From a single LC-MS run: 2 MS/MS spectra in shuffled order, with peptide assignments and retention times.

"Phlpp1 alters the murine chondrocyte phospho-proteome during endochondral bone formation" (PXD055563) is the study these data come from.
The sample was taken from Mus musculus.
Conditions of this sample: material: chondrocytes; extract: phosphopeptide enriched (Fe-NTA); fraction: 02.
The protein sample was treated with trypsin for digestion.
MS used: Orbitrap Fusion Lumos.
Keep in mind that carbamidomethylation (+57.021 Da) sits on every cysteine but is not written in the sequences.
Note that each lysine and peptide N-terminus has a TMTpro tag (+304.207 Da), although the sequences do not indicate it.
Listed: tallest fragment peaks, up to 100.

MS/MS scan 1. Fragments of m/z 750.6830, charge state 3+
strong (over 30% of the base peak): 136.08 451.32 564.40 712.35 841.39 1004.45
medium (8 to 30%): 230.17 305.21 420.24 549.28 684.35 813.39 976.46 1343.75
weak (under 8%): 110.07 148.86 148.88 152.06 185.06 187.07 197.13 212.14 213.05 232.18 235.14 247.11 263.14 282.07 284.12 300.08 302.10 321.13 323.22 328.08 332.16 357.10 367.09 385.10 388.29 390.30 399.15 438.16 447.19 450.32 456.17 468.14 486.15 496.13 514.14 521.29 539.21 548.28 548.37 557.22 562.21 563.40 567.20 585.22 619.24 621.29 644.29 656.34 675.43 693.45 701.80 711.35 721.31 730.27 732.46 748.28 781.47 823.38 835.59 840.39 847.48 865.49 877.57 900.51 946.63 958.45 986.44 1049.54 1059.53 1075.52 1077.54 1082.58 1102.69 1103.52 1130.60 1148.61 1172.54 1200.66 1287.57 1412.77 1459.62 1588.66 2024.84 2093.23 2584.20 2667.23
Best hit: DEYEYVS(ph)DDGELK [confident, 99%]
Identified fragments:
136.08  Imm-Y
187.07  internal GE
235.14  internal YV-CO
263.14  internal YV
302.10  internal DGE
305.21  tag ion
420.24  b1
451.32  y1
521.29  a2
549.28  b2
564.40  y2
585.22  internal EYEY
656.34  y9-H3PO4^2
675.43  y3-H2O
684.35  a3
693.45  y3
712.35  b3
732.46  y4-H2O
813.39  a4
823.38  b4-H2O
841.39  b4
847.48  y5-H2O
865.49  y5
976.46  a5
986.44  b5-H2O
1004.45  b5
1049.54  y7-H3PO4
1075.52  a6
1103.52  b6
1148.61  y8-H3PO4
1172.54  b7-H3PO4
1287.57  b8-H3PO4
1459.62  b10-H3PO4
1588.66  b11-H3PO4
Recorded at 77.4 min

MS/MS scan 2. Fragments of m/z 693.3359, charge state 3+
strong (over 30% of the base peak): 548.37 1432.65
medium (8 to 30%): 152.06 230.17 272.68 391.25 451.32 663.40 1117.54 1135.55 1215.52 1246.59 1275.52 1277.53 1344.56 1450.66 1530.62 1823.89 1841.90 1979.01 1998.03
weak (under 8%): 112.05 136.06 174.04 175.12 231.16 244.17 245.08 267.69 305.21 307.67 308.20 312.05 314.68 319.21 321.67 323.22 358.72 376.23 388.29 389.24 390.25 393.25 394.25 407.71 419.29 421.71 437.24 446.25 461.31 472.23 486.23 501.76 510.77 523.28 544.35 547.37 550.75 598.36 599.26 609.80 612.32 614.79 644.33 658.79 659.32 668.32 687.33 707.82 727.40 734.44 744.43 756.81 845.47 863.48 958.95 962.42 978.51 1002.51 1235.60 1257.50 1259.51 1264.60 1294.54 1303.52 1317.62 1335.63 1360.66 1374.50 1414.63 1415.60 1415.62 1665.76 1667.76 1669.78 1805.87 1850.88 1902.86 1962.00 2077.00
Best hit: RT(ph)AEEEDEADPK [confident, 99%]
Identified fragments:
231.16  b1^2
245.08  internal ED
272.68  b2-H3PO4^2
305.21  tag ion
308.20  b3-H3PO4^2
321.67  b2^2
421.71  b4^2
437.24  b5-H3PO4^2
451.32  y1
461.31  b1
486.23  b5^2
501.76  b6-H3PO4^2
544.35  b2-H3PO4
548.37  y2
550.75  b6^2
599.26  b7-H2O^2
609.80  y8-H2O^2
659.32  b9-H3PO4^2
663.40  y3
687.33  precursor-H2O^3
734.44  y4
744.43  b4-H3PO4
756.81  b10-H2O^2
845.47  y5-H2O
863.48  y5
978.51  y6
1002.51  b6-H3PO4
1117.54  b7-H3PO4
1215.52  b7
1246.59  b8-H3PO4
1317.62  b9-H3PO4
1344.56  b8
1415.60  b9
1432.65  b10-H3PO4
1530.62  b10
Recorded at 42.0 min